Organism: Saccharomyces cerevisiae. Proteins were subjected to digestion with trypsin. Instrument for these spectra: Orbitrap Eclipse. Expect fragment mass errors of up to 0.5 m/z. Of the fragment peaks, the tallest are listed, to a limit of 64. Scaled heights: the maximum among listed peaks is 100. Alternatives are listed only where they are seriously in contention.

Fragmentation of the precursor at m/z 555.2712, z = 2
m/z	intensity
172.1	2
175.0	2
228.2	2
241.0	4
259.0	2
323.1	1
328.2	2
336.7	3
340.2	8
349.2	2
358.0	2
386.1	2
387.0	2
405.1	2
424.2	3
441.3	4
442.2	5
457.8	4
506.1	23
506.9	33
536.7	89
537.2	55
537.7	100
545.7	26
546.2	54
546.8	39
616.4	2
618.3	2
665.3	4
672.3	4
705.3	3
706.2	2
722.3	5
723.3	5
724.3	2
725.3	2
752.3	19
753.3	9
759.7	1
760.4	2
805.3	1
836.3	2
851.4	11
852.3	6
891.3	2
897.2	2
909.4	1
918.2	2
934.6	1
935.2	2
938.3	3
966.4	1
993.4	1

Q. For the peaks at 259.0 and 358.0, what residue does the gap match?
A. The spacing of 99.0 matches valine (V), whose residue mass is 99.1.

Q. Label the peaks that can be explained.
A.
m/z 241.0: b3-18
m/z 259.0: b3
m/z 340.2: b4-18
m/z 358.0: b4
m/z 546.2: precursor-18^2+
m/z 665.3: y5
m/z 752.3: y6
m/z 753.3: y6 M+1
m/z 851.4: y7
m/z 852.3: y7 M+1
m/z 938.3: y8

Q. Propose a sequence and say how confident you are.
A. NGSVSNNYVR - 98%

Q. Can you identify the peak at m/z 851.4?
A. The peak at m/z 851.4 comes from y7, that is, the last 7 residues (VSNNYVR), charge 1+.

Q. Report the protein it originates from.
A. Uncharacterized membrane protein TOS7 (TOS7, Q08157), residues 321 to 330.

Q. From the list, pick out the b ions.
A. b3 and b4.